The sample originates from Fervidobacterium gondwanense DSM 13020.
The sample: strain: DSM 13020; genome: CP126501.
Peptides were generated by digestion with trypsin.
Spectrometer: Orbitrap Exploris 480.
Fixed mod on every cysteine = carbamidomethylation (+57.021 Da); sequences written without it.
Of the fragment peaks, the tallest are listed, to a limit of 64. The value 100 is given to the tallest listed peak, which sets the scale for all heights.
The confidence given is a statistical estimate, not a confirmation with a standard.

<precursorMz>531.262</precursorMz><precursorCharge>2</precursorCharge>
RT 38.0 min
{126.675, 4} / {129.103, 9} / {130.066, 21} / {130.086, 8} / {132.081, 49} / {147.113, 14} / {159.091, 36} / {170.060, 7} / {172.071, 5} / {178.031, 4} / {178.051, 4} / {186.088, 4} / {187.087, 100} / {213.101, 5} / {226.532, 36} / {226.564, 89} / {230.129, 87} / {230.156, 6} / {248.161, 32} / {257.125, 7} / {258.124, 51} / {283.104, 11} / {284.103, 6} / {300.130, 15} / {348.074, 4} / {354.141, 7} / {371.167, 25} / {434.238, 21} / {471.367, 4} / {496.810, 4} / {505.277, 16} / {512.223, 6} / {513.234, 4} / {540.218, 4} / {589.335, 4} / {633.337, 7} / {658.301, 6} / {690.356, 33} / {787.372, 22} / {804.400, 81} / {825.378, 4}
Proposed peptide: AWNGQAWTK (prob. 99%)
Mods: none
Theoretical neutral mass: 1060.5090 Da
Matched intensity: 56%
Bonds covered: 7 of 8
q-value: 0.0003
Source protein: Peptide/nickel transport system substrate-binding protein (SAMN02745226_00706, A0A1M7SBG3)
Precursor neutral mass: 1060.509 Da
Stretches of unproven order: A1-W2
Annotated peaks: 230.129: a2; 804.400: y7; 258.124: b2; 159.091: imm(W); 690.356: y6; 248.161: y2; 371.167: internal NGQA; 787.372: y7-NH3; 434.238: y3; 505.277: y4; 300.130: internal NGQ; 147.113: y1; 129.103: y1-H2O; 130.086: y1-NH3; 633.337: y5; 257.125: internal GQA; 172.071: internal NG; 186.088: internal GQ; 540.218: b5-NH3